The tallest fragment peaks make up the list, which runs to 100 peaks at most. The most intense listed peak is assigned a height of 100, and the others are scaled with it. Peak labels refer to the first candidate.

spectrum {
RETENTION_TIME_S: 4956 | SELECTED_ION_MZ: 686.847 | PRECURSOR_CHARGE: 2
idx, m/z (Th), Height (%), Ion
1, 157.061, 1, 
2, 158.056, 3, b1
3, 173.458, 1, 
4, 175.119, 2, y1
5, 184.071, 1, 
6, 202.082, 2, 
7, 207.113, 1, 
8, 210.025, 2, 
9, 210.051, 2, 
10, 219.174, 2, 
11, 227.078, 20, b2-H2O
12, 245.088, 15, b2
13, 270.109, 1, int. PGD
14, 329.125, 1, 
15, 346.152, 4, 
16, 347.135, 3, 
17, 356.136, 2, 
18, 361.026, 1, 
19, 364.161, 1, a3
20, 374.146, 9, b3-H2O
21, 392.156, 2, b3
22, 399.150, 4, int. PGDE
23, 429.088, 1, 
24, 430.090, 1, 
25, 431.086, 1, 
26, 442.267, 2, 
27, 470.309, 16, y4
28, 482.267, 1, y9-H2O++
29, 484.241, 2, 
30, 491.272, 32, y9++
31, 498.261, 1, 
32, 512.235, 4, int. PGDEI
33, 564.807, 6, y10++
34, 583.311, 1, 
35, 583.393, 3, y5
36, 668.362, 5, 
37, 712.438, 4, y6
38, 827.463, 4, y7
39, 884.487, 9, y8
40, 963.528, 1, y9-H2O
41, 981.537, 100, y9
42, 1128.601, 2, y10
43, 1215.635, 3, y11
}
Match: [Carbamyl]-NSFPGDEIPVVR
Match probability: 85%
Alternative assignments: another sequence or form, probability 15%
Chemical formula: C60H93N17O20
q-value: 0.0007
Protein's organism: Dehalococcoides mccartyi
Precursor neutral mass: 1371.679 Da
Order not fixed by the main ion series: P9-V11

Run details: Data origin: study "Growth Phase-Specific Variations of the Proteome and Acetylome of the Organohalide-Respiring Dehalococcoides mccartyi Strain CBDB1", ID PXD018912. The sample originates from Dehalococcoides mccartyi CBDB1. Digested with trypsin.